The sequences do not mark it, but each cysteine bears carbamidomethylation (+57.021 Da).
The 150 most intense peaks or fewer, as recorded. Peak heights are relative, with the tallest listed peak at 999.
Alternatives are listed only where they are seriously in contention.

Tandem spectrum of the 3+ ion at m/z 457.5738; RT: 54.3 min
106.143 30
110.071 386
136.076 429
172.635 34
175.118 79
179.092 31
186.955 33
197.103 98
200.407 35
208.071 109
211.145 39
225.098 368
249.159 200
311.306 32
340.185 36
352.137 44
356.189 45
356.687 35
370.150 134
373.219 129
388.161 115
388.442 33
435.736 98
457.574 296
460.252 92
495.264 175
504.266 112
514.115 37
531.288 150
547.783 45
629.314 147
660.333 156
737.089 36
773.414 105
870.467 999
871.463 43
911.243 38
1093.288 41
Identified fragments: y1 +R 175.12, y3 +PT 373.22, y4 +S 460.25, y5 +A 531.29, y6 +E 660.33, y7 +L 773.41, y8 +P 870.47, y8++ 435.74, y9++ +H 504.27, y10++ +S 547.78, y11++ +Y 629.31, y9-H2O++ 495.26, a2 249.16, precursor+++ 457.57, internal SH-CO 197.10, internal PL 211.15, internal SH 225.10, internal PLE 340.19, internal YSH-H2O 370.15, internal YSH 388.16, immonium H 110.07, immonium Y 136.08, y8 isotope 871.46
Proposed sequence: LYSHPLEASPTR
Estimated confidence: 0.99
Modifications: none
Molecular formula: C61H95N17O19
Precursor error: +0.4 ppm
Intensity explained: 88%
Bonds covered: 10 of 11
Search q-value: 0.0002

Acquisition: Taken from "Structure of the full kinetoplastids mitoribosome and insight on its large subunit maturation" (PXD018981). Organisms in this study: Leishmania tarentolae and Trypanosoma cruzi cruzi. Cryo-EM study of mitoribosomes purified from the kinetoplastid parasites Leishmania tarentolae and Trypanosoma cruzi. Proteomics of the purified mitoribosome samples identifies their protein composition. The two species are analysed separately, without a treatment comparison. Digested with trypsin. Tandem mass spectra were obtained on Q Exactive.